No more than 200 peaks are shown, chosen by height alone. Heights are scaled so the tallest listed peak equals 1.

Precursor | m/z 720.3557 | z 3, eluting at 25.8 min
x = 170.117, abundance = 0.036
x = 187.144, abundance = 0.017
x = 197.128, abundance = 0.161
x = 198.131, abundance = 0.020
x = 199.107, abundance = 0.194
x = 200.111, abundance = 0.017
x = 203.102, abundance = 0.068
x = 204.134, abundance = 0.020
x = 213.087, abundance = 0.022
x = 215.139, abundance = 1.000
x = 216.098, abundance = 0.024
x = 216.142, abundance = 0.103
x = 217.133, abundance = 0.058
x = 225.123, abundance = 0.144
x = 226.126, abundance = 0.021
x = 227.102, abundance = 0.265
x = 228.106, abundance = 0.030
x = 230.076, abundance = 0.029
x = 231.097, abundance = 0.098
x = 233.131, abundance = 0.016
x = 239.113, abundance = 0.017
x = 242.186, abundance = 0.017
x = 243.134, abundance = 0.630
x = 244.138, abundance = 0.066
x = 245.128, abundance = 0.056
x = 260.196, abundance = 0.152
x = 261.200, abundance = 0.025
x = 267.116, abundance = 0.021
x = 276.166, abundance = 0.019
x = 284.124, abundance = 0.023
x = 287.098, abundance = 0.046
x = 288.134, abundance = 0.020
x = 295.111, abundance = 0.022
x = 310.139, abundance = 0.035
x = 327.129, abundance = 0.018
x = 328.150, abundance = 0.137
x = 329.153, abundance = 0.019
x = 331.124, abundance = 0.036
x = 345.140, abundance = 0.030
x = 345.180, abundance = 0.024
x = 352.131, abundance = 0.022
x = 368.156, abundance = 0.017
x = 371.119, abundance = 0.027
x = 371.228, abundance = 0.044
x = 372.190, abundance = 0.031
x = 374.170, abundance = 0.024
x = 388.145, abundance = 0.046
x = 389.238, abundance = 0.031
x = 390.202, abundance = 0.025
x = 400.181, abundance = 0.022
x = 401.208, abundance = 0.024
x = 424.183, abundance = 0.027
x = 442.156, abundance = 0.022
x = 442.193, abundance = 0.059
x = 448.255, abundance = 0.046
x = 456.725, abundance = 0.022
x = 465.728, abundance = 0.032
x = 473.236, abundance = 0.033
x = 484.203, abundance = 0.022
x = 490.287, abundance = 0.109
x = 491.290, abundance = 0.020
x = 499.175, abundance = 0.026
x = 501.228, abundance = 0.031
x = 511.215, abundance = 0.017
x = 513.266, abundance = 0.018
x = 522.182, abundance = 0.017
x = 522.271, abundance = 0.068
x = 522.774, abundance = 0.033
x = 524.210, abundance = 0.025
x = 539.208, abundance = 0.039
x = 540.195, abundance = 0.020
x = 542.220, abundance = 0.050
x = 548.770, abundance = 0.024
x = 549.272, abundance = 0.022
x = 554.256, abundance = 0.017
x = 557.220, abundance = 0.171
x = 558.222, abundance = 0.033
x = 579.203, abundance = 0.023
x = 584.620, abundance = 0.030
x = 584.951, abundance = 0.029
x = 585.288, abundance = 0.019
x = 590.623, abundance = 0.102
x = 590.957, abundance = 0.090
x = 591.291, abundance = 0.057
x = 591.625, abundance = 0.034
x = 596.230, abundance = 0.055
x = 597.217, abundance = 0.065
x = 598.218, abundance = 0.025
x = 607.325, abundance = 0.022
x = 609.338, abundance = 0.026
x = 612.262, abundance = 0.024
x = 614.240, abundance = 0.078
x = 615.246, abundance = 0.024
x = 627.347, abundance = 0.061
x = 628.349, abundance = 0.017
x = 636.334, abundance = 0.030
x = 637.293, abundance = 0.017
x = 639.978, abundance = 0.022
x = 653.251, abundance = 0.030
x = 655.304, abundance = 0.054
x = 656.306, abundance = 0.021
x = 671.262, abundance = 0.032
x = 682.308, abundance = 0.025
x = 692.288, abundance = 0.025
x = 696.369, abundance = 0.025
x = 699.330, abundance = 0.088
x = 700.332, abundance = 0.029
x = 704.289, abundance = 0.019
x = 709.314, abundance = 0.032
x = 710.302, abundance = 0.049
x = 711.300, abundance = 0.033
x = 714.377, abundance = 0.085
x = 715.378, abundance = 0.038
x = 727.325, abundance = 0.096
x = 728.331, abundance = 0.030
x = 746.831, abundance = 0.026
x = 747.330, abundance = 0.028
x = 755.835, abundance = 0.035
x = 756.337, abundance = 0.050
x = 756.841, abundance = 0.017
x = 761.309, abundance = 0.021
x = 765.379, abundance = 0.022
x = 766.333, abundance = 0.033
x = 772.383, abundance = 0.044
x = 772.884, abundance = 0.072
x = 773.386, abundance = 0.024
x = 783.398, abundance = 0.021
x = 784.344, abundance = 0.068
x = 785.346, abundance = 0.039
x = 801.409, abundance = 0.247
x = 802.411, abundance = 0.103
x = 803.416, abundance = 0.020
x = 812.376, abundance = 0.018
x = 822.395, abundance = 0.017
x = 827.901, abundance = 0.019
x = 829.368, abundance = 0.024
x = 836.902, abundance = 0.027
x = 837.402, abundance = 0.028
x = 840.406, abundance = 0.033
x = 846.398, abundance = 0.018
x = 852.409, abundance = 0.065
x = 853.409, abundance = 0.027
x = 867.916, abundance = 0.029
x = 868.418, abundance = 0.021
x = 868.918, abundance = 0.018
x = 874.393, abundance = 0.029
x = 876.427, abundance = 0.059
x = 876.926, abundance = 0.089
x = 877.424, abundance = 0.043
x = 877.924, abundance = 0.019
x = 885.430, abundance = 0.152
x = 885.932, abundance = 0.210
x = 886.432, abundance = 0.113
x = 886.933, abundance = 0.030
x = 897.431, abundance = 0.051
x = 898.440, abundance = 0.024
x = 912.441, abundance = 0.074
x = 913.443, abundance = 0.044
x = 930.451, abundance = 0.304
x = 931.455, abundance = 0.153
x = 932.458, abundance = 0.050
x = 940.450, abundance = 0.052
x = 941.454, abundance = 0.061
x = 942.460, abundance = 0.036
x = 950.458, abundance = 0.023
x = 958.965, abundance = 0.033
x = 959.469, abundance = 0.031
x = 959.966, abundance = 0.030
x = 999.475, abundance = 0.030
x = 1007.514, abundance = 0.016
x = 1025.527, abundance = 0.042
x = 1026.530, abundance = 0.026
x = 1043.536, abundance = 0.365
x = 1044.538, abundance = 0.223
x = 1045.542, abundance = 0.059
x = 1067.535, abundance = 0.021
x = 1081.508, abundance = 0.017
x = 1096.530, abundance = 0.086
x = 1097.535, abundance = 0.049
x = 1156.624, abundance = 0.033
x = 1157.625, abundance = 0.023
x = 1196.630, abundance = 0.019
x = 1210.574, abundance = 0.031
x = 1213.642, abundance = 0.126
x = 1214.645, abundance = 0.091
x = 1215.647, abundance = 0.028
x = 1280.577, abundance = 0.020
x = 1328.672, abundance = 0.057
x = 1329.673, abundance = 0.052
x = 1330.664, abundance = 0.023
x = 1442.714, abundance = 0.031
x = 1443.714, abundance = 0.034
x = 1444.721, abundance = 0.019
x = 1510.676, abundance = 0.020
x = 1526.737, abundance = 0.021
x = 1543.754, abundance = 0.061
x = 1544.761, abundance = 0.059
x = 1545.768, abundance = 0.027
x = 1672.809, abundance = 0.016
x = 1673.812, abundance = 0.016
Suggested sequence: ELFPETNDGIIESSHTELK
How sure: confident
Formula: C94H147N23O35
Explained intensity: 75%
Cleavages seen: 16 of 18
Species: Coprothermobacter proteolyticus
Observed mass: 2158.045 Da
Annotation: y2+ = 260.196, y3+ = 389.238, y4+ = 490.287, y5+ = 627.347, y6+ = 714.377, y7+ = 801.409, y7++ = 401.208, y8+ = 930.451, y8++ = 465.728, y9+ = 1043.536, y9++ = 522.271, y10+ = 1156.624, y11+ = 1213.642, y11++ = 607.325, y12+ = 1328.672, y13+ = 1442.714, y14+ = 1543.754, y14++ = 772.383, y15+ = 1672.809, y15++ = 836.902, y16++ = 885.430, y16+++ = 590.623, y17++ = 958.965, b2+ = 243.134, b3+ = 390.202, y2-H2O+ = 242.186, y3-H2O+ = 371.228, y5-H2O+ = 609.338, y6-H2O+ = 696.369, y7-H2O+ = 783.398, y8-H2O+ = 912.441, y8-H2O++ = 456.725, y9-H2O+ = 1025.527, y9-H2O++ = 513.266, y14-NH3+ = 1526.737, y15-H2O++ = 827.901, y16-H2O++ = 876.427, y17-NH3++ = 950.458, b2-H2O+ = 225.123, b3-H2O+ = 372.190, b6-H2O+ = 699.330, a2+ = 215.139, internal-PE-CO = 199.107, internal-ET-CO = 203.102, internal-ET-H2O = 213.087, internal-TN = 216.098, internal-FP-CO = 217.133, internal-PE = 227.102, internal-ND = 230.076, internal-ET = 231.097, internal-HT = 239.113, internal-FP = 245.128, internal-NDG = 287.098, internal-PET-H2O = 310.139, internal-ETN-H2O = 327.129, internal-PET = 328.150, internal-TND = 331.124, internal-ETN = 345.140, internal-HTE = 368.156, internal-FPE = 374.170, internal-TNDG = 388.145, internal-NDGI = 400.181, internal-PETN = 442.193, internal-PETND = 557.220, internal-PETNDG = 614.240, internal-PE-CO 13C = 200.111, a2+ 13C = 216.142, b2-H2O+ 13C = 226.126, internal-PE 13C = 228.106, b2+ 13C = 244.138, y2+ 13C = 261.200, internal-PET 13C = 329.153, y4+ 13C = 491.290, y9++ 13C = 522.774, internal-PETND 13C = 558.222, y16+++ 13C = 590.957, y16+++ 13C2 = 591.291, y16+++ 13C3 = 591.625, internal-PETNDG 13C = 615.246, y5+ 13C = 628.349, b6-H2O+ 13C = 700.332, y6+ 13C = 715.378, y14++ 13C = 772.884, y14++ 13C2 = 773.386, y7+ 13C = 802.411, y7+ 13C2 = 803.416, y15++ 13C = 837.402, y16-H2O++ 13C = 876.926, y16-H2O++ 13C2 = 877.424, y16-H2O++ 13C3 = 877.924, y16++ 13C = 885.932, y16++ 13C2 = 886.432, y16++ 13C3 = 886.933, y8-H2O+ 13C = 913.443, y8+ 13C = 931.455, y8+ 13C2 = 932.458, y17++ 13C = 959.469, y17++ 13C2 = 959.966, y9-H2O+ 13C = 1026.530, y9+ 13C = 1044.538, y9+ 13C2 = 1045.542, y10+ 13C = 1157.625, y11+ 13C = 1214.645, y11+ 13C2 = 1215.647, y12+ 13C = 1329.673, y12+ 13C2 = 1330.664, y13+ 13C = 1443.714, y13+ 13C2 = 1444.721, y14+ 13C = 1544.761, y14+ 13C2 = 1545.768, y15+ 13C = 1673.812

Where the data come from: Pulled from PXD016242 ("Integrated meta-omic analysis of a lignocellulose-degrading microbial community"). Sample details: organism: SEM1b microbial consortium (Ruminiclostridium thermocellum, Coprothermobacter proteolyticus, Methanothermobacter thermautotrophicus and others); material: cells from culture; medium: spruce cellulose medium; time: 13 h. Proteolytic enzyme: trypsin. Mass spectrometer Q Exactive, fragmentation HCD.